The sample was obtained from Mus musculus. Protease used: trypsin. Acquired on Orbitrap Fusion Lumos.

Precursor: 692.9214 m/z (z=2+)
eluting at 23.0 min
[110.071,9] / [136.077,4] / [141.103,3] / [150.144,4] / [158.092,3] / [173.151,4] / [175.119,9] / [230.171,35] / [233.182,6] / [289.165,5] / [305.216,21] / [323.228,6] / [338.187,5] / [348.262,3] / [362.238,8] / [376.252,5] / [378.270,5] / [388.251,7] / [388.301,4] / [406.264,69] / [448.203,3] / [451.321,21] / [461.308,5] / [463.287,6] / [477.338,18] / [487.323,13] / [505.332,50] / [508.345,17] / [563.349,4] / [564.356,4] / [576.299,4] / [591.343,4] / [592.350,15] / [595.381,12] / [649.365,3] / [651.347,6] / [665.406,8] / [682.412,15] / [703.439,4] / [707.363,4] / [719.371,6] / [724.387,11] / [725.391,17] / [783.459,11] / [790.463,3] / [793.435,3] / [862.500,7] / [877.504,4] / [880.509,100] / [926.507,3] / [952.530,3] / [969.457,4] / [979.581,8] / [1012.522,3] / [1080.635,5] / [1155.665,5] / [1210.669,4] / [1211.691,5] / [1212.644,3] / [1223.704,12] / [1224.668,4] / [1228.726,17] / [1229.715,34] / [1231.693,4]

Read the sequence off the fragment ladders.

With m/z 692.9214 and charge 2+, the precursor has a neutral mass of 1383.828 Da.

Take water plus a proton (19.018) as the start and read the y series from the C-terminus:
y1 451.321: +432.303 = K(+304.21)
y2 508.345: +57.024 = G
y3 595.381: +87.036 = S
y4 682.412: +87.031 = S
y5 783.459: +101.047 = T
y6 880.509: +97.050 = P
y7 979.581: +99.072 = V
Taking the last y ion from MH+ leaves 405.25 = T with the terminal +304.21

Reading the b ions from the N-terminus, with a proton (1.007) as the start:
b1 406.264: +405.257 = T with the terminal +304.21
b2 505.332: +99.068 = V
b4 703.439: +198.107 = a mass that would fit P + T
b5 790.463: +87.024 = S
b6 877.504: +87.041 = S
Subtracting water and the last b ion from MH+: 489.32 = a mass that would fit G + K(+304.21)

Peptide matched to the spectrum: [+304.2071]-TVPTSSGK[+304.2071], computed mass 1383.822 Da.

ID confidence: 0.99
Fragment annotation: 451.32: y1+ | 508.35: y2+ | 595.38: y3+ | 682.41: y4+ | 783.46: y5+ | 880.51: y6+ | 979.58: y7+ | 406.26: b1+ | 505.33: b2+ | 703.44: b4+ | 790.46: b5+ | 877.50: b6+ | 862.50: y6-H2O+ | 487.32: b2-H2O+ | 378.27: a1+ | 477.34: a2+ | 305.22: cleaved tag